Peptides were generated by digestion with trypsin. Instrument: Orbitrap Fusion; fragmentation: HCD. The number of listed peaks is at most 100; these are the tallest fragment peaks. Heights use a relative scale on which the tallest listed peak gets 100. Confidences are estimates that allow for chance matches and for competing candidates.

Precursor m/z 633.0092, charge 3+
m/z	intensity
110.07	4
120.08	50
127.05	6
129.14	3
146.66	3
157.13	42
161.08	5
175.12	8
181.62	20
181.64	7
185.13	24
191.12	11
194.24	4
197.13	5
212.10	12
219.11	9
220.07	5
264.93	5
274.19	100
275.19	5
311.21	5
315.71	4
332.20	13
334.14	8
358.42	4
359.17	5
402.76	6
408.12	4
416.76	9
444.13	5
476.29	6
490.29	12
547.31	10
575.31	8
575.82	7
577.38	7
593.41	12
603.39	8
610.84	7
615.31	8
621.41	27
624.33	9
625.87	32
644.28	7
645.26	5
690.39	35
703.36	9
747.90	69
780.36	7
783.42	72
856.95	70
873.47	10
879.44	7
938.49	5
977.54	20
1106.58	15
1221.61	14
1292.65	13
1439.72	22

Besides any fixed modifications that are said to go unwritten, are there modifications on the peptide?
Modifications to report: none.

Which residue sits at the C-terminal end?
That is arginine (R).

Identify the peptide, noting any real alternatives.
ALFADEPVVIARPEDVR
P(correct): 99%
Other contenders: n/a

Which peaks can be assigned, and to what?
274.19 [y2]; 783.42 [y14^2+]; 856.95 [y15^2+]; 747.90 [y13^2+]; 120.08 [immonium F]; 157.13 [a2]; 690.39 [b13^2+]; 625.87 [y11^2+]; 185.13 [b2]; 332.20 [b3]; 191.12 [internal-FA-CO]; 219.11 [internal-FA]; 175.12 [y1]; 334.14 [internal-FAD]; 615.31 [y5]; 197.13 [internal-PV]

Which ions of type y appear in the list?
y1, y2, y5, y11, y13, y14 and y15.